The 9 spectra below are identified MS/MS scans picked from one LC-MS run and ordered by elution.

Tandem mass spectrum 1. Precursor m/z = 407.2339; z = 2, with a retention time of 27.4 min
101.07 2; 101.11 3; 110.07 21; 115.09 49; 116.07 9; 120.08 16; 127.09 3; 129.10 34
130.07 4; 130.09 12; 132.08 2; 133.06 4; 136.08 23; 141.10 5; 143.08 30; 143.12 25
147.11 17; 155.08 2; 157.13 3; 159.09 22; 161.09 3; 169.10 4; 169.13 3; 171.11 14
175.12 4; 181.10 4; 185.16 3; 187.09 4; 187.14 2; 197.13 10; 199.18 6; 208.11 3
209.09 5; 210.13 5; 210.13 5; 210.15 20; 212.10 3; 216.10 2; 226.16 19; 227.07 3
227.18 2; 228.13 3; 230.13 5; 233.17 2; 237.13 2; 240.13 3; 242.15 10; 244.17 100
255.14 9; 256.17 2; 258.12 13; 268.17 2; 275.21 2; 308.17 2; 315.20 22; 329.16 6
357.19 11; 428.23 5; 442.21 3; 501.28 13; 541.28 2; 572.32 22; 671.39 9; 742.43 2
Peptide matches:
1. AAVAWAPK (confidence 0.99)
Formula: C39H60N10O9
Bond coverage: 7 of 7
Assignments: 101.11 (imm. K), 115.09 (a2+), 129.10 (y1-H2O+), 130.09 (y1-NH3+), 141.10 (int. AP-CO), 143.08 (b2+), 143.12 (int. AV-CO), 147.11 (y1+), 159.09 (imm. W), 169.10 (int. AP), 171.11 (int. AV), 226.16 (y2-H2O+), 230.13 (int. AW-CO), 242.15 (b3+), 244.17 (y2+), 258.12 (int. AW), 315.20 (y3+), 329.16 (int. AWA), 357.19 (int. VAW), 428.23 (int. AVAW), 501.28 (y4+), 572.32 (y5+), 671.39 (y6+), 742.43 (y7+)

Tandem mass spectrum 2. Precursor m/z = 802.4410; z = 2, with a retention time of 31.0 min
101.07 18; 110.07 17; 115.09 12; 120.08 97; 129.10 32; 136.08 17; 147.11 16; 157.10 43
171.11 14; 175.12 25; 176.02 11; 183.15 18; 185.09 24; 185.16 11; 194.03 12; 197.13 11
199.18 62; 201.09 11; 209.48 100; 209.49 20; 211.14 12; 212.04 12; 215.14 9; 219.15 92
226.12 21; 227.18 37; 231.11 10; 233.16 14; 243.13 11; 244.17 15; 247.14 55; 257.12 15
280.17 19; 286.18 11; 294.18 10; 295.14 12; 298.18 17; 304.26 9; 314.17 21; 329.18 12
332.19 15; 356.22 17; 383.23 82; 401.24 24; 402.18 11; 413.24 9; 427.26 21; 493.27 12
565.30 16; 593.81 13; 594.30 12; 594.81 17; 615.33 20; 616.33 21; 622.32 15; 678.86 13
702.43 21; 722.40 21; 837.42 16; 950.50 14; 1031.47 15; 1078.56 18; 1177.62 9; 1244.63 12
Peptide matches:
1. ILEAVQLDKQQYR (confidence 0.99)
Formula: C71H118N20O22
Bond coverage: 9 of 12
Assignments: 101.07 (imm. Q), 136.08 (imm. Y), 175.12 (y1+), 199.18 (a2+), 227.18 (b2+), 314.17 (int. LEA), 356.22 (b3+), 413.24 (int. LEAV), 427.26 (b4+), 594.30 (y4+), 616.33 (y10-NH3++), 722.40 (y5+), 837.42 (y6+), 950.50 (y7+), 1078.56 (y8+), 1177.62 (y9+)

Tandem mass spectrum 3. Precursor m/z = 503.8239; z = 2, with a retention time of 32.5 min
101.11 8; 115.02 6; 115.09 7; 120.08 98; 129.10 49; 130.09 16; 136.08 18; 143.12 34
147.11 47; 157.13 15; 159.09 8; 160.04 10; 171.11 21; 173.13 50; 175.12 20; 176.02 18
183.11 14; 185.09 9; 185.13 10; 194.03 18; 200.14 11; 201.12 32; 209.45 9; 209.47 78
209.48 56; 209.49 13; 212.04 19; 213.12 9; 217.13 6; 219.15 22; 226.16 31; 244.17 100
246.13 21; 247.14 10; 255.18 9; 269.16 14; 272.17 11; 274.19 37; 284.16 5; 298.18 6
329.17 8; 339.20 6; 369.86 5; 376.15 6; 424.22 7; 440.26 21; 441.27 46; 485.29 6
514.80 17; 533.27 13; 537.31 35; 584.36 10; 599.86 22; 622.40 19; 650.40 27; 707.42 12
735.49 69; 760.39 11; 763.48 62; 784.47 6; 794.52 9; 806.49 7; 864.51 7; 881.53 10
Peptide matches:
1. (ac)-AVARPLLPK (confidence 0.99)
Formula: C47H83N13O11
Bond coverage: 7 of 8
Assignments: 101.11 (imm. K), 129.10 (y1-H2O+), 130.09 (y1-NH3+), 147.11 (y1+), 185.13 (a2+), 213.12 (b2+), 226.16 (y2-H2O+), 244.17 (y2+), 269.16 (b5++), 284.16 (b3+), 440.26 (b4+), 537.31 (b5+), 622.40 (a6+), 650.40 (b6+), 735.49 (a7+), 763.48 (b7+), 794.52 (y7+)

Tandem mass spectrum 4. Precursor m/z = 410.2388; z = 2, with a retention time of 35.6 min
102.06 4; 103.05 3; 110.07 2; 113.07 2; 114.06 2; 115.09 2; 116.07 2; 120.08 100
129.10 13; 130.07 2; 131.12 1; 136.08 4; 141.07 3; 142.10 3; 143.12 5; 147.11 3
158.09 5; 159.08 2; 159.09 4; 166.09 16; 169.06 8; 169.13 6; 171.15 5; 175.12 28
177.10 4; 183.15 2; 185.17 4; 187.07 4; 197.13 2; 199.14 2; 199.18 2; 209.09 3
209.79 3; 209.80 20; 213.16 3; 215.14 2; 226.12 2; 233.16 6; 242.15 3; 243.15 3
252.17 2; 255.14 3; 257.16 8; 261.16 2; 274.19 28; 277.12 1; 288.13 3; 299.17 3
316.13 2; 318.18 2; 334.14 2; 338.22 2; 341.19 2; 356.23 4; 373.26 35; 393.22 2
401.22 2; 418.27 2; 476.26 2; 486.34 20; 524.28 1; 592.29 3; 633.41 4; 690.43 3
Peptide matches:
1. EGFLVVR (confidence 0.99)
Formula: C38H62N10O10
Bond coverage: 6 of 6
Assignments: 102.06 (a1+), 120.08 (imm. F), 158.09 (y1-NH3+), 159.08 (a2+), 169.06 (b2-H2O+), 171.15 (int. VV-CO), 175.12 (y1+), 185.17 (int. LV-CO), 187.07 (b2+), 199.14 (int. VV), 213.16 (int. LV), 233.16 (int. FL-CO), 257.16 (y2-NH3+), 261.16 (int. FL), 274.19 (y2+), 316.13 (b3-H2O+), 318.18 (int. GFL), 334.14 (b3+), 356.23 (y3-NH3+), 373.26 (y3+), 486.34 (y4+), 633.41 (y5+), 690.43 (y6+)

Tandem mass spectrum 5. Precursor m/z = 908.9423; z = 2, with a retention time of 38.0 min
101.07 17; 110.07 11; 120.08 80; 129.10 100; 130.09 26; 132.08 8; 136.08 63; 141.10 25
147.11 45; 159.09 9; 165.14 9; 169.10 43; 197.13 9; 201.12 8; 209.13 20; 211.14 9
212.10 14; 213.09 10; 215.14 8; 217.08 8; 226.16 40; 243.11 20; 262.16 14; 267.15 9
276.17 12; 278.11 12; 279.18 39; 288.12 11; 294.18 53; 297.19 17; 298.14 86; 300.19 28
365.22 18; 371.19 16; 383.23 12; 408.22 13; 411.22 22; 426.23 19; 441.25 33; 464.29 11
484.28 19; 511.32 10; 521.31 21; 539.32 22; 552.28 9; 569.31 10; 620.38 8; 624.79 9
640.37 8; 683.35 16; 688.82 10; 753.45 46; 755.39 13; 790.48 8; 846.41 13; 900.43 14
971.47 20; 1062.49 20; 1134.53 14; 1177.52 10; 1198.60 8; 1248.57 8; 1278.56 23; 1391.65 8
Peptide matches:
1. KPAEITDSEYNQFFK (confidence 0.99)
Formula: C83H121N19O27
Bond coverage: 12 of 14
Assignments: 101.07 (imm. Q), 120.08 (imm. F), 129.10 (y1-H2O+), 130.09 (y1-NH3+), 136.08 (imm. Y), 141.10 (int. PA-CO), 147.11 (y1+), 169.10 (int. PA), 197.13 (int. IT-H2O), 209.13 (b2-NH3+), 215.14 (int. IT), 217.08 (int. TD), 226.16 (b2+), 243.11 (int. NQ), 276.17 (y2-H2O+), 278.11 (int. YN), 279.18 (b3-H2O+), 294.18 (y2+), 297.19 (b3+), 298.14 (int. PAE), 408.22 (b4-H2O+), 411.22 (int. PAEI), 426.23 (b4+), 441.25 (y3+), 511.32 (a5+), 521.31 (b5-H2O+), 539.32 (b5+), 552.28 (y4-NH3+), 569.31 (y4+), 624.79 (b11++), 640.37 (b6+), 683.35 (y5+), 688.82 (b12++), 755.39 (b7+), 846.41 (y6+), 900.43 (parent-NH3++), 971.47 (b9+), 1062.49 (y8+), 1134.53 (b10+), 1177.52 (y9+), 1248.57 (b11+), 1278.56 (y10+), 1391.65 (y11+)

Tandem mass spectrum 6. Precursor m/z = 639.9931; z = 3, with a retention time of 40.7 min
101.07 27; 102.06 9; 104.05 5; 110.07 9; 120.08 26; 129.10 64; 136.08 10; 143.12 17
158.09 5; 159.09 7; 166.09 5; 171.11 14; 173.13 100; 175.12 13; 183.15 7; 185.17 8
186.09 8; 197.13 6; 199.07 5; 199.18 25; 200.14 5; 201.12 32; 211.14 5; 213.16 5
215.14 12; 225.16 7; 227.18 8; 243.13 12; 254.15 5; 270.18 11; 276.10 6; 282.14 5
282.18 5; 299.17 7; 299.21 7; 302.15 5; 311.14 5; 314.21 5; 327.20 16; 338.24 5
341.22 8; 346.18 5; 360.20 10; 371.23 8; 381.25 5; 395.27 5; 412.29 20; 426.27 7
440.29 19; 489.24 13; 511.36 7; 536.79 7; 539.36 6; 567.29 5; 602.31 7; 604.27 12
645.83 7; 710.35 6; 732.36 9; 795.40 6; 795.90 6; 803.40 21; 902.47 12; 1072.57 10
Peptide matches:
1. SLQGLESMGLVAKDEAGGR (confidence 0.99)
Formula: C79H136N24O29S
Bond coverage: 13 of 18
Assignments: 101.07 (imm. Q), 102.06 (imm. E), 104.05 (imm. M), 158.09 (y1-NH3+), 173.13 (a2+), 175.12 (y1+), 186.09 (int. AGG), 201.12 (b2+), 270.18 (int. GLV), 276.10 (int. SMG), 299.17 (int. LQG), 299.21 (int. VAK), 341.22 (int. GLVA), 360.20 (y4+), 412.29 (int. LVAK), 489.24 (y5+), 536.79 (y11++), 602.31 (y12++), 604.27 (y6+), 645.83 (y13++), 710.35 (y14++), 732.36 (y7+), 795.40 (y16++), 795.90 (y16++ M+1), 803.40 (y8+), 902.47 (y9+), 1072.57 (y11+)

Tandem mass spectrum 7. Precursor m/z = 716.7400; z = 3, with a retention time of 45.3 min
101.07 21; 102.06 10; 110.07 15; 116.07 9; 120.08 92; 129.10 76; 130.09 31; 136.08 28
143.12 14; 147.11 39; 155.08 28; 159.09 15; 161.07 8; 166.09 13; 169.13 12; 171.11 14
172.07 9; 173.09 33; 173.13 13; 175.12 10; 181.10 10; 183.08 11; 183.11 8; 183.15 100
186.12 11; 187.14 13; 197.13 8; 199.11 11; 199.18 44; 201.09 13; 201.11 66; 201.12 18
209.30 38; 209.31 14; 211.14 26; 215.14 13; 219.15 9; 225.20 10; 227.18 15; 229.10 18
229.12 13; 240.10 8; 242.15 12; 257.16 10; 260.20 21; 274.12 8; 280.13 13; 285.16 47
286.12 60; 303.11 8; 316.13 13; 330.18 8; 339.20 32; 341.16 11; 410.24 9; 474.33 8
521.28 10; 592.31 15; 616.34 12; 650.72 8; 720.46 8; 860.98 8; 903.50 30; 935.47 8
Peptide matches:
1. EAPIQAGKLDYNKFVTLIK (confidence 0.90)
Formula: C100H162N24O28
Bond coverage: 6 of 18
Assignments: 101.07 (imm. Q), 102.06 (a1+), 120.08 (imm. F), 129.10 (y1-H2O+), 130.09 (y1-NH3+), 136.08 (imm. Y), 147.11 (y1+), 173.09 (a2+), 183.08 (b2-H2O+), 187.14 (y3++), 201.09 (b2+), 257.16 (int. AGK), 260.20 (y2+), 280.13 (b3-H2O+), 339.20 (int. PIQ), 410.24 (int. APIQ), 474.33 (y4+), 521.28 (b5-H2O+), 592.31 (b6-H2O+), 720.46 (y6+), 860.98 (y15-NH3++)

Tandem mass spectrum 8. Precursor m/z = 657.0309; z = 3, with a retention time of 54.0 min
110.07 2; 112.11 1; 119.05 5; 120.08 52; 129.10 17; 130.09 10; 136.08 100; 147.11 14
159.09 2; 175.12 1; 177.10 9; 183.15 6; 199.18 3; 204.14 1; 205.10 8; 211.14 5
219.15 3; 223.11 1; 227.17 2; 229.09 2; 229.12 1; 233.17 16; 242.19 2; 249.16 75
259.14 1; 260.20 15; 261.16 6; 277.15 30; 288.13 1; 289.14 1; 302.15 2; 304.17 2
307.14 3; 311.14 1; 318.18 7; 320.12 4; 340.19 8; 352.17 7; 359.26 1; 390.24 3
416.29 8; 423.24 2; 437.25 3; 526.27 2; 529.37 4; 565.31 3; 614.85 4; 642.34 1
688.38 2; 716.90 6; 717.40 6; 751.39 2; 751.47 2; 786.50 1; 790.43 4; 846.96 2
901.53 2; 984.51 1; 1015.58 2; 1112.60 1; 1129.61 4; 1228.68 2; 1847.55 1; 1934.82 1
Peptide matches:
1. YLLFGFVNNDKEIGVLK (confidence 0.99)
Formula: C94H145N21O25
Bond coverage: 14 of 16
Assignments: 120.08 (imm. F), 129.10 (y1-H2O+), 130.09 (y1-NH3+), 136.08 (imm. Y), 147.11 (y1+), 177.10 (int. FG-CO), 199.18 (int. LL-CO), 205.10 (int. FG), 227.17 (int. LL), 229.09 (int. NN), 233.17 (int. LF-CO), 242.19 (y2-H2O+), 249.16 (a2+), 259.14 (b2-H2O+), 260.20 (y2+), 261.16 (int. LF), 277.15 (b2+), 304.17 (int. GFV), 318.18 (int. LFG), 352.17 (int. FGF), 359.26 (y3+), 390.24 (b3+), 416.29 (y4+), 529.37 (y5+), 565.31 (y10++), 614.85 (y11++), 688.38 (y12++), 716.90 (y13++), 717.40 (y13++ M+1), 786.50 (y7+), 790.43 (y14++), 846.96 (y15++), 901.53 (y8+), 1015.58 (y9+), 1112.60 (y10-NH3+), 1129.61 (y10+), 1228.68 (y11+)

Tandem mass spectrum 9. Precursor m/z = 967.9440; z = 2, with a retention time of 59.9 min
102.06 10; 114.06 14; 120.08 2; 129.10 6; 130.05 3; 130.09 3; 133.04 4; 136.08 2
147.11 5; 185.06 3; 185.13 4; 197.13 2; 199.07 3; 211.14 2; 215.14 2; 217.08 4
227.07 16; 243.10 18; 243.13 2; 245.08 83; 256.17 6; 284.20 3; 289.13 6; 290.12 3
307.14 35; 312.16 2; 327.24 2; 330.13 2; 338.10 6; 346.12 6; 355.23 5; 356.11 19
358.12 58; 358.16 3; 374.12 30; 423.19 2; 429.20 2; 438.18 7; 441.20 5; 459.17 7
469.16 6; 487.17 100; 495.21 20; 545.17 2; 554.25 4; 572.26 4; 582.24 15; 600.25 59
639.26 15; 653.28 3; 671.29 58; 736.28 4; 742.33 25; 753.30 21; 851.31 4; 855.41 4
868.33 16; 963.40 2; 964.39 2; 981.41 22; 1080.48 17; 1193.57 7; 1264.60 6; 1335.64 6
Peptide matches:
1. (ac)-AEDEIAALVIDNGSGMC(cam)K (confidence 0.99)
Formula: C79H131N21O31S2
Bond coverage: 17 of 17
Assignments: 102.06 (imm. E), 114.06 (b1+), 129.10 (y1-H2O+), 130.09 (y1-NH3+), 133.04 (imm. C(cam)), 147.11 (y1+), 185.13 (int. IA), 215.14 (int. EI-CO), 217.08 (int. ED-CO), 227.07 (int. ED-H2O), 243.10 (b2+), 243.13 (int. EI), 245.08 (int. ED), 256.17 (int. IAA), 284.20 (int. ALV), 289.13 (y2-H2O+), 290.12 (y2-NH3+), 307.14 (y2+), 330.13 (a3+), 355.23 (int. AALV), 356.11 (int. EDE-H2O), 358.12 (b3+), 358.16 (int. DEI), 374.12 (int. EDE), 429.20 (int. DEIA), 438.18 (y3+), 459.17 (a4+), 469.16 (b4-H2O+), 487.17 (b4+), 495.21 (y4+), 572.26 (a5+), 582.24 (y5+), 600.25 (b5+), 639.26 (y6+), 653.28 (b6-H2O+), 671.29 (b6+), 736.28 (y7-NH3+), 742.33 (b7+), 753.30 (y7+), 851.31 (y8-NH3+), 855.41 (b8+), 868.33 (y8+), 963.40 (y9-H2O+), 964.39 (y9-NH3+), 981.41 (y9+), 1080.48 (y10+), 1193.57 (y11+), 1264.60 (y12+), 1335.64 (y13+)

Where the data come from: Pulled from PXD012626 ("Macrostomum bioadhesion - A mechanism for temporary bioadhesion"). The sample under study is from Macrostomum lignano. The sample: strain: DV1. Cleaved with trypsin. Instrument: Q Exactive (fragmentation by HCD).